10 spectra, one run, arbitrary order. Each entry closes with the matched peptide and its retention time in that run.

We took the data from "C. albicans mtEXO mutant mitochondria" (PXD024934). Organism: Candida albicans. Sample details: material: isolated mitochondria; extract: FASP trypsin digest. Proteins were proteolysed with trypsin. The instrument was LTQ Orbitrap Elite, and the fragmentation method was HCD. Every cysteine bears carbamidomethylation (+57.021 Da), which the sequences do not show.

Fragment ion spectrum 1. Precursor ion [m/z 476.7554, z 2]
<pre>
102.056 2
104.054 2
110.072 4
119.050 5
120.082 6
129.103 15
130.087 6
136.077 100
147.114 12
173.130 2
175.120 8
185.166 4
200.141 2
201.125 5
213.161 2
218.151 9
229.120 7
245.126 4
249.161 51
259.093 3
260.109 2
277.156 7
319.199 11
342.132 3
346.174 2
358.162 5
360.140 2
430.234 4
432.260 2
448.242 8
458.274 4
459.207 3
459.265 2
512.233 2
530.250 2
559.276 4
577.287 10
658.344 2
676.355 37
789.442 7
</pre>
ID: YIVEETAK (99%)
Peaks accounted for: 102.056 [imm E], 129.103 [y1-H2O], 130.087 [y1-NH3], 136.077 [imm Y], 147.114 [y1], 185.166 [int. IV-CO], 200.141 [y2-H2O], 201.125 [y2-NH3], 213.161 [int. IV], 218.151 [y2], 229.120 [int. VE], 249.161 [a2], 259.093 [int. EE], 277.156 [b2], 319.199 [y3], 342.132 [int. EET-H2O], 358.162 [int. VEE], 360.140 [int. EET], 430.234 [y4-H2O], 448.242 [y4], 559.276 [y5-H2O], 577.287 [y5], 658.344 [y6-H2O], 676.355 [y6], 789.442 [y7]
Retention time: 33.7 min

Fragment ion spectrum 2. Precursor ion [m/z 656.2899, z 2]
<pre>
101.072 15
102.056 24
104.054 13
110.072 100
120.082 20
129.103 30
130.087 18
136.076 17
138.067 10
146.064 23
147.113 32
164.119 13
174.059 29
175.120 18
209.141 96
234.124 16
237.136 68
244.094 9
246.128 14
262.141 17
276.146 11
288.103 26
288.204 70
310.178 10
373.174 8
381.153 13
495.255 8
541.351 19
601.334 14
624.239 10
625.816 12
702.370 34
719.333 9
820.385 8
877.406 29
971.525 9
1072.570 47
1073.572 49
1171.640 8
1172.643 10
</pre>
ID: [Acetyl]-MNFGTSHSSSSK (99%)
Peaks accounted for: 104.054 [imm M], 110.072 [imm H], 120.082 [imm F], 129.103 [y1-H2O], 130.087 [y1-NH3], 146.064 [a1], 147.113 [y1], 174.059 [b1], 288.103 [b2], 719.333 [y7], 820.385 [y8], 877.406 [y9]
Further peaks fit a co-eluting peptide: HVTGAIEPTDIR (2+, m/z 654.85): 175.120 [y1], 237.136 [b2], 288.204 [y2], 601.334 [y5], 971.525 [y9], 1072.570 [y10], 1171.640 [y11]
Retention time: 42.9 min

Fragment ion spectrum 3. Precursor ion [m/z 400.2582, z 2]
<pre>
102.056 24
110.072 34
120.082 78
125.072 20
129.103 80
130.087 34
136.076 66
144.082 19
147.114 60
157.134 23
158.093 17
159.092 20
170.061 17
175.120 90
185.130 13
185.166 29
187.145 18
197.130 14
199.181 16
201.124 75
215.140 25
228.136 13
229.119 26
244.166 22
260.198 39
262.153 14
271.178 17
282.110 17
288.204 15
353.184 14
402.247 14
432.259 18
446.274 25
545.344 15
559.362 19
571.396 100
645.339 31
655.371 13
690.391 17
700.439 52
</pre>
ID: VEGLLIR (98%)
Peaks accounted for: 102.056 [imm E], 158.093 [y1-NH3], 175.120 [y1], 201.124 [a2], 229.119 [b2], 271.178 [y2-NH3], 288.204 [y2], 571.396 [y5], 700.439 [y6]
Retention time: 62.6 min

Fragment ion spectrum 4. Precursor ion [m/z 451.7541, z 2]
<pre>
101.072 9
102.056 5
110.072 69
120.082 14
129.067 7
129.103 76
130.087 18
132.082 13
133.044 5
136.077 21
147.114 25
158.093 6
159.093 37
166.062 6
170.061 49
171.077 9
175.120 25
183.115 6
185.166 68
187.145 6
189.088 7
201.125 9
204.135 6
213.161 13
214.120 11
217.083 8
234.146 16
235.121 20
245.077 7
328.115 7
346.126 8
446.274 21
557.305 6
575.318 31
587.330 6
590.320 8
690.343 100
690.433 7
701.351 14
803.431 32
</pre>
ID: VLDETVAR (99%)
Peaks accounted for: 102.056 [imm E], 158.093 [y1-NH3], 175.120 [y1], 185.166 [a2], 213.161 [b2], 328.115 [int. DET-H2O], 346.126 [int. DET], 446.274 [y4], 557.305 [y5-H2O], 575.318 [y5], 690.343 [y6], 803.431 [y7]
Retention time: 33.8 min

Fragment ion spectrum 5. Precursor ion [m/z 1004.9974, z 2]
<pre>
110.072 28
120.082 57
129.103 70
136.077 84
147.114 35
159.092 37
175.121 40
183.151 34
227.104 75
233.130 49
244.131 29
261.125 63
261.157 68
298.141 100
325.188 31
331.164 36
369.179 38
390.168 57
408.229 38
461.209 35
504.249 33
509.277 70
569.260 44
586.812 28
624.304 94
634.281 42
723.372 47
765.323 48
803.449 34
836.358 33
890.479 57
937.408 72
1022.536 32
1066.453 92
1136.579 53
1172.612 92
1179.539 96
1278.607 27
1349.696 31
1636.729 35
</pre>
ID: YPEAAQNVNWLVDTFNK (99%)
Peaks accounted for: 120.082 [imm F], 129.103 [y1-H2O], 136.077 [imm Y], 147.114 [y1], 159.092 [imm W], 227.104 [int. PE], 233.130 [a2], 244.131 [y2-NH3], 261.125 [b2], 261.157 [y2], 298.141 [int. PEA], 369.179 [int. PEAA], 390.168 [b3], 408.229 [y3], 461.209 [b4], 509.277 [y4], 624.304 [y5], 723.372 [y6], 1022.536 [y8], 1136.579 [y9], 1349.696 [y11]
Retention time: 133.9 min

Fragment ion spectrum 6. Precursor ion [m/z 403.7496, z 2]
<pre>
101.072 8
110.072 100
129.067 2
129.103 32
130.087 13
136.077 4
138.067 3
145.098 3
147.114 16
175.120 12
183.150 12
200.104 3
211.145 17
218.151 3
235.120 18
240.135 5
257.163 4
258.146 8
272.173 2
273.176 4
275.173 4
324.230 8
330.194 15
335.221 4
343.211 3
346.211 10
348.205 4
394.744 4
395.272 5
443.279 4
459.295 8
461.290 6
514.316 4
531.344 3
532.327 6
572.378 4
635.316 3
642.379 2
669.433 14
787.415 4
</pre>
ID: HPLIAQK (99%)
Peaks accounted for: 101.072 [imm Q], 110.072 [imm H], 129.103 [y1-H2O], 130.087 [y1-NH3], 147.114 [y1], 183.150 [int. PL-CO], 200.104 [int. AQ], 211.145 [int. PL], 235.120 [b2], 257.163 [y2-H2O], 258.146 [y2-NH3], 275.173 [y2], 324.230 [int. PLI], 330.194 [b3-H2O], 335.221 [y6++], 346.211 [y3], 348.205 [b3], 394.744 [p-H2O++], 443.279 [b4-H2O], 459.295 [y4], 461.290 [b4], 514.316 [b5-H2O], 532.327 [b5], 572.378 [y5], 642.379 [b6-H2O], 669.433 [y6]
Retention time: 22.2 min

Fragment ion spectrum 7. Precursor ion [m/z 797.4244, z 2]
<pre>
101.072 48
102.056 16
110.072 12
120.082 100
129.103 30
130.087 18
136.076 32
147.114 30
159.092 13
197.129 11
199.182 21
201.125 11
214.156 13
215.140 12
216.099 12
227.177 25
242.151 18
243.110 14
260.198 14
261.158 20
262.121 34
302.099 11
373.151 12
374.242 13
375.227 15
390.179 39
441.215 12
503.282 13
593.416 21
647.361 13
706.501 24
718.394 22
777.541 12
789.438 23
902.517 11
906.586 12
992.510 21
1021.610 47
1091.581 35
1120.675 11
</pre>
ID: FNQIVDNFLQDLK (99%)
Peaks accounted for: 101.072 [imm Q], 120.082 [imm F], 129.103 [y1-H2O], 130.087 [y1-NH3], 147.114 [y1], 260.198 [y2], 262.121 [b2], 373.151 [b3-NH3], 375.227 [y3], 390.179 [b3], 503.282 [y4], 992.510 [y8], 1091.581 [y9]
Retention time: 152.1 min

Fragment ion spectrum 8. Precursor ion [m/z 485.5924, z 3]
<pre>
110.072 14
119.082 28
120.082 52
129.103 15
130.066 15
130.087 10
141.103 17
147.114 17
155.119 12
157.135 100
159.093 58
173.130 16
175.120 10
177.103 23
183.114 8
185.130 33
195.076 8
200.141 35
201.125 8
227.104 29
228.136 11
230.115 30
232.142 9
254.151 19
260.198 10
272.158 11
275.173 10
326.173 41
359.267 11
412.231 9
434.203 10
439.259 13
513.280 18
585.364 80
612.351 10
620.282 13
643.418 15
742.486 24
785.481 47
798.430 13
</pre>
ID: TQIWQWVTHGAK (99%)
Peaks accounted for: 110.072 [imm H], 129.103 [y1-H2O], 130.087 [y1-NH3], 147.114 [y1], 159.093 [imm W], 200.141 [y2-H2O], 201.125 [y2-NH3], 230.115 [b2], 275.173 [y3], 326.173 [b3-NH3], 412.231 [y4], 513.280 [y5], 612.351 [y6], 798.430 [y7]
Retention time: 95.5 min

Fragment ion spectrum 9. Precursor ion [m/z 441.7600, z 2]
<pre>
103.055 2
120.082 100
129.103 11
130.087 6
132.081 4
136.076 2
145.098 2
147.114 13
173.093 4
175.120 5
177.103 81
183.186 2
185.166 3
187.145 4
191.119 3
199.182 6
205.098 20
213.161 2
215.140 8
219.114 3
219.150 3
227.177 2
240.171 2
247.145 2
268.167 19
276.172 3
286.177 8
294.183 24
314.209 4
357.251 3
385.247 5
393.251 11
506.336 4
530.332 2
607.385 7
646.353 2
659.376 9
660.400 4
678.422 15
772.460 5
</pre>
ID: GFATIVFK (99%)
Peaks accounted for: 120.082 [imm F], 129.103 [y1-H2O], 130.087 [y1-NH3], 145.098 [int. AT-CO], 147.114 [y1], 173.093 [int. AT], 177.103 [a2], 185.166 [int. IV-CO], 187.145 [int. TI-CO], 191.119 [int. FA-CO], 205.098 [b2], 213.161 [int. IV], 215.140 [int. TI], 219.114 [int. FA], 219.150 [int. VF-CO], 247.145 [int. VF], 268.167 [int. ATI-H2O], 276.172 [y2-H2O], 286.177 [int. ATI], 294.183 [y2], 314.209 [int. TIV], 385.247 [int. ATIV], 393.251 [y3], 506.336 [y4], 607.385 [y5], 678.422 [y6]
Retention time: 90.5 min

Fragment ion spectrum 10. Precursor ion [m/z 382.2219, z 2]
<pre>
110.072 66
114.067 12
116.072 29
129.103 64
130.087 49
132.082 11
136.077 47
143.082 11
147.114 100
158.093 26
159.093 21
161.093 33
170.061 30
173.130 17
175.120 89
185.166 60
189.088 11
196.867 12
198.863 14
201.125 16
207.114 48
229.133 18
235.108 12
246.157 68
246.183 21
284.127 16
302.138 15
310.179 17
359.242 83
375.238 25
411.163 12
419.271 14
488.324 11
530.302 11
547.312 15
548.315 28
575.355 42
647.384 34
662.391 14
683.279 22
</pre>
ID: TSSITVR (99%)
Peaks accounted for: 158.093 [y1-NH3], 161.093 [a2], 175.120 [y1], 189.088 [b2], 375.238 [y3], 488.324 [y4], 575.355 [y5], 662.391 [y6]
Retention time: 26.9 min